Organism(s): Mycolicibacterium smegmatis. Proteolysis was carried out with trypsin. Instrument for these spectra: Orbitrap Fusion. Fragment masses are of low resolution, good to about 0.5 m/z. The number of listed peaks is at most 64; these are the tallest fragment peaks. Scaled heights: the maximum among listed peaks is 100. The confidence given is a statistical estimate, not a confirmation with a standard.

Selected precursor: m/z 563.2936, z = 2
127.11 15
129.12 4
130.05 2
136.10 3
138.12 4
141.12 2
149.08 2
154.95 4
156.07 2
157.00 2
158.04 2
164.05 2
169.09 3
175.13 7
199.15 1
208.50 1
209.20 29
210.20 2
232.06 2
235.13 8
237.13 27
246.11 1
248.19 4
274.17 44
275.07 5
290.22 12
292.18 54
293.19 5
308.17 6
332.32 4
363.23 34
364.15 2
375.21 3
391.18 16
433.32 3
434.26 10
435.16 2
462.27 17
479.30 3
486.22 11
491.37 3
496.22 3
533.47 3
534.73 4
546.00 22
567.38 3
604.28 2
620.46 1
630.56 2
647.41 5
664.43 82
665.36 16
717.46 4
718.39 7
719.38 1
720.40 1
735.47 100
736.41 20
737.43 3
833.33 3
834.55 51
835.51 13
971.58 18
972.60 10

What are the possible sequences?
{"GPHVAPAYTGR": "99%"}

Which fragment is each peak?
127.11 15 a2
129.12 4 ?
130.05 2 ?
136.10 3 imm. Y
138.12 4 b2-NH3
141.12 2 ?
149.08 2 ?
154.95 4 ?
156.07 2 ?
157.00 2 ?
158.04 2 ?
164.05 2 ?
169.09 3 ?
175.13 7 y1
199.15 1 ?
208.50 1 ?
209.20 29 ?
210.20 2 ?
232.06 2 ?
235.13 8 ?
237.13 27 ?
246.11 1 ?
248.19 4 ?
274.17 44 b3-H2O
275.07 5 ?
290.22 12 ?
292.18 54 b3
293.19 5 ?
308.17 6 ?
332.32 4 ?
363.23 34 a4
364.15 2 ?
375.21 3 ?
391.18 16 b4
433.32 3 ?
434.26 10 a5
435.16 2 ?
462.27 17 b5
479.30 3 y4-NH3
486.22 11 y9++
491.37 3 ?
496.22 3 y4
533.47 3 ?
534.73 4 ?
546.00 22 ?
567.38 3 y5
604.28 2 ?
620.46 1 ?
630.56 2 ?
647.41 5 y6-NH3
664.43 82 y6
665.36 16 y6 isotope
717.46 4 y7-H2O
718.39 7 y7-NH3
719.38 1 y7-NH3 isotope
720.40 1 ?
735.47 100 y7
736.41 20 y7 isotope
737.43 3 ?
833.33 3 ?
834.55 51 y8
835.51 13 y8 isotope
971.58 18 y9
972.60 10 y9 isotope

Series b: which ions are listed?
b3, b4 and b5.